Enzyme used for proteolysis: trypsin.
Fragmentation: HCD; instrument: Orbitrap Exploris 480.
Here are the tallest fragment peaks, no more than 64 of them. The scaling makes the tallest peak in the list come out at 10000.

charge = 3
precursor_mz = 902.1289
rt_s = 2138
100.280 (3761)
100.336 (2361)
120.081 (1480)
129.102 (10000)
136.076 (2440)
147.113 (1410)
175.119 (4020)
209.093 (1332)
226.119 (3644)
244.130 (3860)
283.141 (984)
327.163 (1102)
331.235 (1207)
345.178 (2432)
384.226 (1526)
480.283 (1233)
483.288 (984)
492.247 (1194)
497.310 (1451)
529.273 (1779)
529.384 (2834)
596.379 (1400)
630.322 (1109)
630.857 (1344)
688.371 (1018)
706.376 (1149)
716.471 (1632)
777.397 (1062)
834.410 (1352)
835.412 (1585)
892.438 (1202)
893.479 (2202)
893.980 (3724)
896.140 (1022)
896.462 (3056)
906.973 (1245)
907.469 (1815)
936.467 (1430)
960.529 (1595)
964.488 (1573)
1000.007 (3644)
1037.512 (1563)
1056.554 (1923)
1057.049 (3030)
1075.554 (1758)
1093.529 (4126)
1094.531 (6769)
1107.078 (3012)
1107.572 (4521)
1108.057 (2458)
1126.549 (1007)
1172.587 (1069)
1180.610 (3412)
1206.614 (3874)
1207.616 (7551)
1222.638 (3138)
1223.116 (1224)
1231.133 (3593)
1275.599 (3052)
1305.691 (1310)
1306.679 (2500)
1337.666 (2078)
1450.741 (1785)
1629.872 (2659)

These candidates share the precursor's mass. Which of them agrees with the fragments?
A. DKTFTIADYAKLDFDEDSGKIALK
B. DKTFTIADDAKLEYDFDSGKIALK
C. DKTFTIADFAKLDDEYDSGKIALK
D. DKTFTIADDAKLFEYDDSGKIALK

A = DKTFTIADYAKLDFDEDSGKIALK.

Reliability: near certain
Peak assignments:
* 147.11 = y1
* 331.24 = y3
* 716.47 = y7
* 960.53 = y9
* 1075.55 = y10
* 1222.64 = y11
* 1337.67 = y12
* 1450.74 = y13
* 906.97 = y16 2+
* 964.49 = y17 2+
* 1000.01 = y18 2+
* 1056.55 = y19 2+
* 1107.08 = y20 2+
* 1180.61 = y21 2+
* 1231.13 = y22 2+
* 244.13 = b2
* 345.18 = b3
* 492.25 = b4
* 706.38 = b6
* 892.44 = b8
* 1126.55 = b10
* 1223.12 = b22 2+
* 129.10 = y1-H2O
* 529.27 = y10-H2O 2+
* 226.12 = b2-H2O
* 327.16 = b3-H2O
* 688.37 = b6-H2O
* 1037.51 = b9-H2O
* 896.14 = precursor-H2O 3+
* 896.46 = precursor-NH3 3+
* 120.08 = F immonium
* 136.08 = Y immonium
* 907.47 = y16 2+ iso1
* 1057.05 = y19 2+ iso1
* 1107.57 = y20 2+ iso1
Likely co-fragmented peptide: LGVNLVIGTTGFTPEQR [z=2] - y1 175.12, b4 384.23, b5 497.31, b6 596.38, y5 630.32, y7 834.41, y10 1093.53, y11 1206.61, y12 1305.69